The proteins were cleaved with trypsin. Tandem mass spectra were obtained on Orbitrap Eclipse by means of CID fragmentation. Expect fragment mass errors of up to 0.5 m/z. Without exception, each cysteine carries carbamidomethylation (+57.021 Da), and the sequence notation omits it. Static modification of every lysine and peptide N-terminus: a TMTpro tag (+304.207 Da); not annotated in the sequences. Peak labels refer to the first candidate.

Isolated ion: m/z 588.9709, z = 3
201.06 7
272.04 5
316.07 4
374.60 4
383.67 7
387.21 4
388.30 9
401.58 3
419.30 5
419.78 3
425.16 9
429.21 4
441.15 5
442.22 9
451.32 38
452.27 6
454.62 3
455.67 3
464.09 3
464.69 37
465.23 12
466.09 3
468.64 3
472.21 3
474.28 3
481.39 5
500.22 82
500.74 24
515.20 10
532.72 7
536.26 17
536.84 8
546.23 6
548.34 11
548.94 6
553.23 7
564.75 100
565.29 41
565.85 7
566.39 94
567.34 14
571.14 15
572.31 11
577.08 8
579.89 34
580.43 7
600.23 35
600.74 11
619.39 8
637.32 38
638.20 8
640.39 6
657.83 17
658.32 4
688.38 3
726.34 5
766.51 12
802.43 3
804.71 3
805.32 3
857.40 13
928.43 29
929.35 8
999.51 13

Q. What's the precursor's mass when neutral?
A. 1763.891 Da, the result of (m/z minus 1.00728) times 3.

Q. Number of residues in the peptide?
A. A total of 10 residues.

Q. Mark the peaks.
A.
451.32,y1 +K
566.39,y2 +D
637.32,y3 +A
766.51,y4 +E
383.67,y4²⁺
419.30,y5²⁺ +A
726.34,b3 +YEE
857.40,b4 +M
928.43,b5 +A
464.69,b5²⁺
999.51,b6 +A
500.22,b6²⁺
564.75,b7²⁺ +E
600.23,b8²⁺ +A
657.83,b9²⁺ +D
548.34,y2-H2O
619.39,y3-H2O
455.67,b5-H2O²⁺
452.27,y1 iso1
567.34,y2 iso1
638.20,y3 iso1
929.35,b5 iso1

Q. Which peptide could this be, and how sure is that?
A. YEEMAAEADK
Probability correct: 99%

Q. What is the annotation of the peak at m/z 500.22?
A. The peak at m/z 500.22 belongs to b6²⁺, i.e. the first 6 residues (YEEMAA), charge 2+.